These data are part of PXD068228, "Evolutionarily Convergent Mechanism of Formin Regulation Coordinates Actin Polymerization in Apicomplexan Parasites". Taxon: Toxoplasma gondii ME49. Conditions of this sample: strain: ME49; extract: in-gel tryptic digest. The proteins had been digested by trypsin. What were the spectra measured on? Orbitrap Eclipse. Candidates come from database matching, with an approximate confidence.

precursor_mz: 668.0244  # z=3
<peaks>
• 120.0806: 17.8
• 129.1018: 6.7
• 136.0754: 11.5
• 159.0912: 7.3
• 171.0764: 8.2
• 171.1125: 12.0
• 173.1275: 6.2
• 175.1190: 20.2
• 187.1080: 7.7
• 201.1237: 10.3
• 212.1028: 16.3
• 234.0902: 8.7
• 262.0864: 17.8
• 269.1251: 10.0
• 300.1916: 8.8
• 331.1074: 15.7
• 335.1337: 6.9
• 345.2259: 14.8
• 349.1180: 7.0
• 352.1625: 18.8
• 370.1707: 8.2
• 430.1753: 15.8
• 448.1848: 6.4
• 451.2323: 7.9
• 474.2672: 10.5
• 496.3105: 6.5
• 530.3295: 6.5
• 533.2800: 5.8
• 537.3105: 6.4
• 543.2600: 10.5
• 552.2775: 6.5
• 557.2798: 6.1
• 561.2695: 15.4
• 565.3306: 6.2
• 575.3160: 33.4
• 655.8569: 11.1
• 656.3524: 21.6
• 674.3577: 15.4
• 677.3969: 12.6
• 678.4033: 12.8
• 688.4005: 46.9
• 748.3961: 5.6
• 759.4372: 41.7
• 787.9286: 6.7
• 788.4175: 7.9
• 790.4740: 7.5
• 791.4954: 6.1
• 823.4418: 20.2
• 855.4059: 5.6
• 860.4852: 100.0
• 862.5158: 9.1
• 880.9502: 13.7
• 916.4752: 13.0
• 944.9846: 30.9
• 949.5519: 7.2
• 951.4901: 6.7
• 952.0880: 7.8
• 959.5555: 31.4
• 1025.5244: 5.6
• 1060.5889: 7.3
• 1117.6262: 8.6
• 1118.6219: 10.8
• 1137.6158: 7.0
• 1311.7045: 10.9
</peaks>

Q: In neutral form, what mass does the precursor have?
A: 2001.051 Da. Working: subtract the proton mass 1.00728 from the m/z, then multiply by 3.

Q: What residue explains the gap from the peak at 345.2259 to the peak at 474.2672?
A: That is a gap of 129.0413, so it matches glutamate (E) (residue mass 129.0426).

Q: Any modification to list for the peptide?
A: Yep: carbamidomethylation on C1.

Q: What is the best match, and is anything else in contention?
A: C[Carbamidomethyl]TSVLLPNGTVTALTEGIR (0.99)

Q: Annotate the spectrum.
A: {"y1": 175.1190, "y3": 345.2259, "y4": 474.2672, "y5": 575.3160, "y6": 688.4005, "y7": 759.4372, "y8": 860.4852, "y9": 959.5555, "y11": 1117.6262, "b2": 262.0864, "b3": 349.1180, "b4": 448.1848, "b5": 561.2695, "b6": 674.3577, "y13-NH3": 1311.7045, "y13-H2O^2+": 655.8569, "b3-H2O": 331.1074, "b4-H2O": 430.1753, "b5-H2O": 543.2600, "a2": 234.0902, "a5": 533.2800, "int. GI": 171.1125, "int. TV-CO": 173.1275, "int. SV": 187.1080, "int. TV": 201.1237, "int. PN": 212.1028, "int. PNG": 269.1251, "int. SVL": 300.1916, "int. PNGT": 370.1707, "y11 isotope": 1118.6219}

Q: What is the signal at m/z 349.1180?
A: The m/z 349.1180 peak is b3, meaning the first 3 residues (CTS), charge 1+.

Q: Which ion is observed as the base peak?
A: mz=860.4852; ion=y8; description=the last 8 residues (TALTEGIR), charge 1+

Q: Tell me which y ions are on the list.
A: y1, y3, y4, y5, y6, y7, y8, y9 and y11.

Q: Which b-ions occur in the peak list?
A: b2, b3, b4, b5 and b6.